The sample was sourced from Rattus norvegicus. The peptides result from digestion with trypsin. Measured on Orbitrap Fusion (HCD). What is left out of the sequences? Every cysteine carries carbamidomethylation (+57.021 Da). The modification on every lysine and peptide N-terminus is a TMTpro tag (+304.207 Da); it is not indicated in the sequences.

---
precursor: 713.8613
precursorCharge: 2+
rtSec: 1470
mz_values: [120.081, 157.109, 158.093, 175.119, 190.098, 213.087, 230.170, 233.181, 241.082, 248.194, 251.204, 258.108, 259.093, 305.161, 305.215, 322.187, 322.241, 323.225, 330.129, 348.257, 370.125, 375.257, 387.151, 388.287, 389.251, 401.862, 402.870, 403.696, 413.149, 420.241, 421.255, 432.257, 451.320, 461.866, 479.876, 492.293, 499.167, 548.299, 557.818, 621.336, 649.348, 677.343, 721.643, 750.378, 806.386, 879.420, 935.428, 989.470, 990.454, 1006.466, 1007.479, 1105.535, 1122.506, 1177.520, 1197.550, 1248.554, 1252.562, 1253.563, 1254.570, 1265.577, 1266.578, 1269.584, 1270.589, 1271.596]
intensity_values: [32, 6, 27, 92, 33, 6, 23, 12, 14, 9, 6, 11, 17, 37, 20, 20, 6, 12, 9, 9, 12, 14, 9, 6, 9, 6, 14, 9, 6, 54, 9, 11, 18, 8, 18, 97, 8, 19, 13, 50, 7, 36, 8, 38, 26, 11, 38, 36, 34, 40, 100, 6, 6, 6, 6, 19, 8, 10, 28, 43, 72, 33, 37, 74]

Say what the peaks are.
immonium F = 120.081; y(1)-H2O+ = 157.109; y(1)-NH3+ = 158.093; y(1)+ = 175.119; internal-EE-H2O = 241.082; internal-QE = 258.108; internal-EE = 259.093; y(2)-NH3+ = 305.161; tag ion = 305.215; y(2)+ = 322.187; internal-EEA = 330.129; internal-QEE = 387.151; b(1)+ = 420.241; y(3)+ = 421.255; y(4)+ = 492.293; b(2)+ = 548.299; y(5)+ = 621.336; a(3)+ = 649.348; b(3)+ = 677.343; y(6)+ = 750.378; b(4)+ = 806.386; y(7)+ = 879.420; b(5)+ = 935.428; y(8)-H2O+ = 989.470; y(8)-NH3+ = 990.454; b(6)+ = 1006.466; y(8)+ = 1007.479; b(7)+ = 1105.535

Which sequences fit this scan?
#1 DQEEEAVFR: 99%

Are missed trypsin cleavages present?
None were missed.